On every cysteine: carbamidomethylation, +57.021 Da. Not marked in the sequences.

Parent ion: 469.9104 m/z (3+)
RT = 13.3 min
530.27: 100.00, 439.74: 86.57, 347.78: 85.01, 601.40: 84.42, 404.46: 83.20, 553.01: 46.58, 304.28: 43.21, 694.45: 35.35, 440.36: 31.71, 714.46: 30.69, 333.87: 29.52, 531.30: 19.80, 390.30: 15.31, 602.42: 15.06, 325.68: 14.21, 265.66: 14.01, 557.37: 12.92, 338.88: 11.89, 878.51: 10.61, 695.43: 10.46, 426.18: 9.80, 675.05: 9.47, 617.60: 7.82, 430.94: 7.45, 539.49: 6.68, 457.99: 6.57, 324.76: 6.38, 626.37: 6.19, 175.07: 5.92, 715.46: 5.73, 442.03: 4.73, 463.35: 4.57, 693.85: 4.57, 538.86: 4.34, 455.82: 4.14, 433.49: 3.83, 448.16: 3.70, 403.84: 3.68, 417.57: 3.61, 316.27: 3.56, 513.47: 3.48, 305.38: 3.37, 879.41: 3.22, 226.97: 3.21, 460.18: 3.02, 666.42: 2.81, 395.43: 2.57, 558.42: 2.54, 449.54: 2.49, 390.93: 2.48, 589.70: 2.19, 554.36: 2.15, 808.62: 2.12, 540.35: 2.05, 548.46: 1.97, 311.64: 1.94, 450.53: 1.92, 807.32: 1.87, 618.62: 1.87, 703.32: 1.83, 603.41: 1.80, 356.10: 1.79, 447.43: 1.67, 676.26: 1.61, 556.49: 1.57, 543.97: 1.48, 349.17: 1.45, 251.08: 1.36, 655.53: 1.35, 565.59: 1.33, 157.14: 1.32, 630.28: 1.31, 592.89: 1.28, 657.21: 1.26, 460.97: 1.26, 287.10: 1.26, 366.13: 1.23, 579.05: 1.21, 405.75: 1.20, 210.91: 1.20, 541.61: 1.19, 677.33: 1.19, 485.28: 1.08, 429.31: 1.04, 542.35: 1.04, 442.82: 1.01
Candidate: RPAMTHLAPEER
Match confidence: secure, 99%
Other contenders: none close
Calculated mass: 1406.7089 Da
Error: +0.4 ppm
Share of listed intensity explained: 73%
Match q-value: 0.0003
Residues the ladder does not order: P2-T5, P9-E10, E11-R12
Ion assignments: 304.28 (y2), 530.27 (y4), 265.66 (y4++), 601.40 (y5), 714.46 (y6), 426.18 (y7++), 626.37 (y11++), 557.37 (b5), 694.45 (b6), 347.78 (b6++), 404.46 (b7++), 878.51 (b8), 439.74 (b8++), 553.01 (b10++), 338.88 (b6-H2O++), 531.30 (y4 isotope), 558.42 (b5 isotope), 602.42 (y5 isotope), 695.43 (b6 isotope), 715.46 (y6 isotope), 879.41 (b8 isotope)

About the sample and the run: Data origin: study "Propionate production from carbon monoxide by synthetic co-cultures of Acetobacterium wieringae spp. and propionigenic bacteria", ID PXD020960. The study covers Acetobacterium wieringae and Anaerotignum neopropionicum DSM 3847. Sample conditions: strain: Acetobacterium wieringae strain JM + Anaerotignum neopropionicum DSM 3847; material: cell pellet; treatment: carbon monoxide with 20 mM acetate; medium: basal medium with 1 mM formate, 0.1 g/L yeast extract, 20 mM acetate, CO/N2/CO2 (50:30:20) headspace; time: day 4; extract: SDS lysate, in-gel trypsin digest; fraction: gel slice 1. Proteins were proteolysed with trypsin. Note that the data were acquired on LTQ Orbitrap with CID fragmentation. Fragment tolerance: 0.5 m/z.